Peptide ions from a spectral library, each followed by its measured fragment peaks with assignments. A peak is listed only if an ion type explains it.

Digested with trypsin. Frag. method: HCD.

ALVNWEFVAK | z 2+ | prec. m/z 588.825
120.081 8 immonium F
129.102 8 y1-H2O
130.086 6 y1-NH3
147.113 14 y1
157.134 100 a2
159.092 10 immonium W
185.129 62 b2
201.124 46 y2-NH3
214.119 11 internal-VN
218.150 21 y2
273.136 4 internal-NW-CO
284.198 5 b3
301.130 19 internal-NW
316.130 7 internal-WE
317.218 14 y3
376.188 4 internal-EFV
430.173 14 internal-NWE
463.198 13 internal-WEF
464.287 19 y4
577.242 12 internal-NWEF
593.332 18 y5
779.409 25 y6
876.429 7 y7-NH3
893.453 43 y7
992.522 23 y8
P(correct): 99%